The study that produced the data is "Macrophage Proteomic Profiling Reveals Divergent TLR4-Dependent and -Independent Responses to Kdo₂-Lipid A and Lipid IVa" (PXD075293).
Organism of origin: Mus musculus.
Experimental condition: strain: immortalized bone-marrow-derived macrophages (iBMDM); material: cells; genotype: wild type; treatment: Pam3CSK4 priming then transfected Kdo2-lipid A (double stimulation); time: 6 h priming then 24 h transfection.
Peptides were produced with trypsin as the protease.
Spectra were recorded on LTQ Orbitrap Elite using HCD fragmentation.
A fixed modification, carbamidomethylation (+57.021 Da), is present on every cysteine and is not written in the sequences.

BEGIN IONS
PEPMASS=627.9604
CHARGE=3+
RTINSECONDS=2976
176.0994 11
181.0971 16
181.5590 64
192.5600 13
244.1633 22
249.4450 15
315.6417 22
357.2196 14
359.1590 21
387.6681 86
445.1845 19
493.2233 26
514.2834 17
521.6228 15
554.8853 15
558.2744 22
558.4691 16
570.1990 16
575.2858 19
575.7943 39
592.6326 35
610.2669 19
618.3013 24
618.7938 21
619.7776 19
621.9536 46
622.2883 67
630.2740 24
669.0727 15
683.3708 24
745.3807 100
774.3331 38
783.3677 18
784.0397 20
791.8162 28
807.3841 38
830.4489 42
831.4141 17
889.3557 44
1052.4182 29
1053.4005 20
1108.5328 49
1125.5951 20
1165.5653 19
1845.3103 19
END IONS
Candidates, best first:
1) SLRPQTFYDGSHCSAR 99%
Formula: C79H120N26O26S; Calculated monoisotopic mass: 1880.8588 Da; Precursor error: +0.3 ppm; Bonds covered: 8 of 15; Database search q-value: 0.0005; Neutral mass: 1880.859 Da
Fragment ions:
| m/z | ion |
|---|---|
| 315.6417 | y5²⁺ |
| 357.2196 | b3 |
| 359.1590 | y6²⁺ |
| 387.6681 | y7²⁺ |
| 445.1845 | y8²⁺ |
| 493.2233 | y4 |
| 621.9536 | precursor-H2O³⁺ |
| 622.2883 | precursor-NH3³⁺ |
| 630.2740 | y5 |
| 683.3708 | b6 |
| 774.3331 | y7 |
| 830.4489 | b7 |
| 889.3557 | y8 |
| 1052.4182 | y9 |
| 1108.5328 | b9 |
| 1165.5653 | b10 |